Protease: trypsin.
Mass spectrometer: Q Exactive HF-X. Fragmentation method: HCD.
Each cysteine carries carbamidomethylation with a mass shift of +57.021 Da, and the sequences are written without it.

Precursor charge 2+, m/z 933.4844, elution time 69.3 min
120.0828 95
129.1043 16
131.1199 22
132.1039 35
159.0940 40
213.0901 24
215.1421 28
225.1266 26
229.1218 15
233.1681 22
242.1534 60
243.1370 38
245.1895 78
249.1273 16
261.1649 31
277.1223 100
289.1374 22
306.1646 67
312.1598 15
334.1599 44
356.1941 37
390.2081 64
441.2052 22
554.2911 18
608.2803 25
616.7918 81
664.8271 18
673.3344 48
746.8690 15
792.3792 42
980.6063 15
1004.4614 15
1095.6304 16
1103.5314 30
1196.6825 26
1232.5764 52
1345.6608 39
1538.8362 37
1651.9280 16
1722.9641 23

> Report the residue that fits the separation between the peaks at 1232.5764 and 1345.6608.
The gap equals 113.0844 and corresponds to leucine or isoleucine (L/I), which has a residue mass of 113.0841.

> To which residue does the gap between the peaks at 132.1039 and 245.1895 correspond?
Delta = 113.0856; match: leucine or isoleucine (L/I) (residue mass 113.0841).

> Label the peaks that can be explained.
mz,ion
132.1039,y1
245.1895,y2
334.1599,b2
792.3792,b6
1004.4614,b8
1103.5314,b9
1232.5764,b10
616.7918,b10++
1345.6608,b11
673.3344,b11++
746.8690,b12++
608.2803,b10-NH3++
664.8271,b11-NH3++
306.1646,a2
213.0901,PD internal
215.1421,EL-CO internal
225.1266,EL-H2O internal
229.1218,VE internal
233.1681,LF-CO internal
243.1370,EL internal
249.1273,FT internal
261.1649,LF internal
277.1223,FE internal
312.1598,PDV internal
390.2081,ELF internal
441.2052,PDVE internal
554.2911,PDVEL internal
120.0828,immonium F
159.0940,immonium W

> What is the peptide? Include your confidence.
WFTDKNPDVELFELI, 0.99